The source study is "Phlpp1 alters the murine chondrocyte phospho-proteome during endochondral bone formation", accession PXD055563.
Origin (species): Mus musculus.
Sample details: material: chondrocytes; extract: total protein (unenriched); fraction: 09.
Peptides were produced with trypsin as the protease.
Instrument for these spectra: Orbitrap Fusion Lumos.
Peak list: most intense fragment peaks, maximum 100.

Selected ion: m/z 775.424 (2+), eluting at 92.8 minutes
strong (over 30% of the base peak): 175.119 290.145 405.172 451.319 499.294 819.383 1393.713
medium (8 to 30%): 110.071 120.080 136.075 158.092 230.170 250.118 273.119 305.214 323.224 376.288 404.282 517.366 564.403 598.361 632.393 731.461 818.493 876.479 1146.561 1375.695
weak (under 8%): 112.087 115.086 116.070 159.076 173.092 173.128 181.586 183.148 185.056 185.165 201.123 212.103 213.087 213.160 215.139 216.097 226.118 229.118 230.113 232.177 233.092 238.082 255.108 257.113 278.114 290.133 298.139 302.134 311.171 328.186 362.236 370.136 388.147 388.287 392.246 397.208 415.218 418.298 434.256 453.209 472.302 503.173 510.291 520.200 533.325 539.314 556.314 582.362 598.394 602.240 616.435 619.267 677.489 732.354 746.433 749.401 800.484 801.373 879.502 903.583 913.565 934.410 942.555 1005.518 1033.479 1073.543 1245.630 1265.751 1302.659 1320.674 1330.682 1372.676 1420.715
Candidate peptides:
* (tmtpro)-VLVDSLVDDDR (firm, 99%)
Mods: a TMTpro tag on the N-terminus | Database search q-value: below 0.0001 | Organism: Mus musculus | Order taken from the database: none
Peak identities: 175.119 -> y1 | 290.145 -> y2 | 405.172 -> y3 | 520.200 -> y4 | 619.267 -> y5 | 732.354 -> y6 | 819.383 -> y7 | 934.410 -> y8 | 1033.479 -> y9 | 1146.561 -> y10 | 404.282 -> b1 | 517.366 -> b2 | 616.435 -> b3 | 731.461 -> b4 | 818.493 -> b5 | 158.092 -> y1-NH3 | 273.119 -> y2-NH3 | 388.147 -> y3-NH3 | 503.173 -> y4-NH3 | 602.240 -> y5-NH3 | 801.373 -> y7-H2O | 800.484 -> b5-H2O | 913.565 -> b6-H2O | 376.288 -> a1 | 173.128 -> internal SL-CO | 185.165 -> internal LV-CO | 201.123 -> internal SL | 213.160 -> internal LV | 302.134 -> internal VDS | 328.186 -> internal LVD | 415.218 -> internal LVDS | 112.087 -> imm R-NH3 | 305.214 -> cleaved tag